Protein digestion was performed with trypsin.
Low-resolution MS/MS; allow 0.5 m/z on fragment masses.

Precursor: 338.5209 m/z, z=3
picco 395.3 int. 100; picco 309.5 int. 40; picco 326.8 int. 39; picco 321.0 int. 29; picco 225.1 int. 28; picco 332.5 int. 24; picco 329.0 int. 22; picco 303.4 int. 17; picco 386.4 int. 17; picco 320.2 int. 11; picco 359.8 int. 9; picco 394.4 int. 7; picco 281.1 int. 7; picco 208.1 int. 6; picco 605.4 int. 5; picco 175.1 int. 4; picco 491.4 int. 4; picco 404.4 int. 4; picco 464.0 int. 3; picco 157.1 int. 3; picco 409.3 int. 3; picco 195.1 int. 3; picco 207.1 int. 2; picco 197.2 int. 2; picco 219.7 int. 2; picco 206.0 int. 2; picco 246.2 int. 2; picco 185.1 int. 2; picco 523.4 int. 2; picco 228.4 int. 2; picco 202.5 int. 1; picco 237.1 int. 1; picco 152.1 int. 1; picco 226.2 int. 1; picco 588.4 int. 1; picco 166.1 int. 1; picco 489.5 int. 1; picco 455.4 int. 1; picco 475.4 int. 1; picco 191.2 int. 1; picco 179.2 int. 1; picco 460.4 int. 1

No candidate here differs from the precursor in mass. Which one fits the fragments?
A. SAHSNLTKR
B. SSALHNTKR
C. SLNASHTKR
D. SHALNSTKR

Pick D, SHALNSTKR. Matched b and y ion counts: 7 for A, 7 for B, 7 for C and 14 for D.

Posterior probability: 0.99
Ion assignments: 175.1 = y(1), 404.4 = y(3), 491.4 = y(4), 246.2 = y(4)²⁺, 605.4 = y(5), 359.8 = y(6)²⁺, 395.3 = y(7)²⁺, 464.0 = y(8)²⁺, 309.5 = y(8)³⁺, 225.1 = b(2), 409.3 = b(4), 157.1 = y(1)-H2O, 197.2 = a(2), 303.4 = y(2) or y(5)²⁺, 386.4 = y(3)-H2O or y(7)-H2O²⁺